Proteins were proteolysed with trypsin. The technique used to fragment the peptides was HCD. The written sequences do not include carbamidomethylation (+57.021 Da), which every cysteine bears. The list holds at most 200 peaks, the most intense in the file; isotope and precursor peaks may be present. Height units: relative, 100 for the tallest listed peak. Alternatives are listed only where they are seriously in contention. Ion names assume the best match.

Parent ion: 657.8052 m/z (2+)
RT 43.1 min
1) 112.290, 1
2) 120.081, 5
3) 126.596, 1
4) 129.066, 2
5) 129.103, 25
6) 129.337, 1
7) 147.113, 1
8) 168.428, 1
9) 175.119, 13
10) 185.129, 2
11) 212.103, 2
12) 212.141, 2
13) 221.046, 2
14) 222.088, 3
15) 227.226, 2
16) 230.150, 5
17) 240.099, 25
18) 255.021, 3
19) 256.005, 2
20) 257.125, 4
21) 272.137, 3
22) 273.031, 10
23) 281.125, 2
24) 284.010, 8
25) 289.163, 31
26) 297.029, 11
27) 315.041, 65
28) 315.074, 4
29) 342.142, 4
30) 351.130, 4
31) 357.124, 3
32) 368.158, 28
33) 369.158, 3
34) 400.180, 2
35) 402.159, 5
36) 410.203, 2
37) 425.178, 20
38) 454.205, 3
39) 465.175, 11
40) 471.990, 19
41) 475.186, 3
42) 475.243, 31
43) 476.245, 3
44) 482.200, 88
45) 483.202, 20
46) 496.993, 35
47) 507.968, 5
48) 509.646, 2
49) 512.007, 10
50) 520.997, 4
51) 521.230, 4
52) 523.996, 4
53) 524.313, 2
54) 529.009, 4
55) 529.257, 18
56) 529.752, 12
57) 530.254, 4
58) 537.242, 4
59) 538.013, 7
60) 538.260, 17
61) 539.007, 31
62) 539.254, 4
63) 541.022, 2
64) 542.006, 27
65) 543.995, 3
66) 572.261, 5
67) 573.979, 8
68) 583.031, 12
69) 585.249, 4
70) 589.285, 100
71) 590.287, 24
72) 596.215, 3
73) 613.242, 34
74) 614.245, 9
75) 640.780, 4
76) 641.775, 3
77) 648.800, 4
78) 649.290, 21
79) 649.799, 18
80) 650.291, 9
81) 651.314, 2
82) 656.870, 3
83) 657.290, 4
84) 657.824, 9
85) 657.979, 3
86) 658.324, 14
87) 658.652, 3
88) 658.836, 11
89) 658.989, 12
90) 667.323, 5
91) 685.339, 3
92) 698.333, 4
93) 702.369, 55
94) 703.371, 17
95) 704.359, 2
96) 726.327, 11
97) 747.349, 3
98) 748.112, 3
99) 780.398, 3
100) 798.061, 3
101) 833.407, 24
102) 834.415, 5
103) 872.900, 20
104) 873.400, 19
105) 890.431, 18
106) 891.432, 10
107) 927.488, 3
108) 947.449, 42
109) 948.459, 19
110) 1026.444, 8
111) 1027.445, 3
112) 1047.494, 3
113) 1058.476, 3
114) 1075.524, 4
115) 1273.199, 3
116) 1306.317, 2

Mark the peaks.
175.119: y1 | 212.103: a2 | 222.088: b2-H2O | 240.099: b2 | 257.125: internal QQ | 272.137: y2-NH3 | 289.163: y2 | 351.130: b3-NH3 | 368.158: b3 | 369.158: b3 13C | 425.178: b4 | 454.205: a5 | 465.175: b5-NH3 | 475.243: y3 | 476.245: y3 13C | 482.200: b5 | 483.202: b5 13C | 538.260: y9(2+) | 572.261: y4-NH3 | 585.249: a6 | 589.285: y4 | 590.287: y4 13C | 596.215: b6-NH3 | 613.242: b6 | 614.245: b6 13C | 648.800: prec-H2O(2+) | 649.290: prec-NH3(2+) | 685.339: y5-NH3 | 698.333: a7 | 702.369: y5 | 703.371: y5 13C | 726.327: b7 | 833.407: y6 | 834.415: y6 13C | 890.431: y7 | 891.432: y7 13C | 947.449: y8 | 948.459: y8 13C | 1026.444: b9 | 1027.445: b9 13C | 1058.476: y9-NH3

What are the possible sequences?
(pyro)-QQQGGMINWNR
Certainty: 0.99
Lower-ranked matches: n/a

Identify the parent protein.
Ubiquitin-associated domain-containing protein 2 (UBAC2, Q8NBM4), residues 267 to 277.

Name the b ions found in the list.
b2, b3, b4, b5, b6, b7 and b9.

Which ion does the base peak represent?
Peak at m/z 589.285, assigned y4: the last 4 residues (NWNR), charge 1+.